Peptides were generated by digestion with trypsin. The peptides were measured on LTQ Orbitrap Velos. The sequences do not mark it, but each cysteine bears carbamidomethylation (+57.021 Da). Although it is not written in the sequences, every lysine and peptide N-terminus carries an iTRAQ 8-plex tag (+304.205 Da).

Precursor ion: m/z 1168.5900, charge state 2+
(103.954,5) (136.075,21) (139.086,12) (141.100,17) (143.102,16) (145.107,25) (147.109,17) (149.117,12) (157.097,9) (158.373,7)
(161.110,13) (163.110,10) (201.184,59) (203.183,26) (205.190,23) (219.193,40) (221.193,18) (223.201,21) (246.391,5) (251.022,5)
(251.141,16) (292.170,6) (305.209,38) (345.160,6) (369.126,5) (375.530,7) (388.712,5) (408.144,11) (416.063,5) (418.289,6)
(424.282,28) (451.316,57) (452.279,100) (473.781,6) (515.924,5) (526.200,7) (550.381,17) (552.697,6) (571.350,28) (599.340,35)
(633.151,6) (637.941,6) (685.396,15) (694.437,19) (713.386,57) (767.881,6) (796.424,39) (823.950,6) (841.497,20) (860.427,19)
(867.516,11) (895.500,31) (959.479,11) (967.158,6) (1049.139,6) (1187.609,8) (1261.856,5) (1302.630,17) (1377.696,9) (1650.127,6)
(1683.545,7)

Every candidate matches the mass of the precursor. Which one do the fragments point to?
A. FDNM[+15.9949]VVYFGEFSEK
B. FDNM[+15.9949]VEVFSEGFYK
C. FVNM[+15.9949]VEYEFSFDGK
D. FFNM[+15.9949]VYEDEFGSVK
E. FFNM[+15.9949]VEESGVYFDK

Candidate D. The counts of b and y ions that match are 2 for A, 3 for B, 2 for C, 10 for D and 7 for E.

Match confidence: very strong
What each peak is: 452.279 (b1+), 713.386 (b3+), 451.316 (y1+), 796.424 (b4-CH4SO+), 305.209 (cleaved tag), 599.340 (b2+), 571.350 (a2+), 424.282 (a1+), 136.075 (immonium Y), 841.497 (y5+), 694.437 (y4+), 860.427 (b4+), 1302.630 (b8-CH4SO+), 550.381 (y2+), 685.396 (a3+), 959.479 (b5+), 1377.696 (y9+)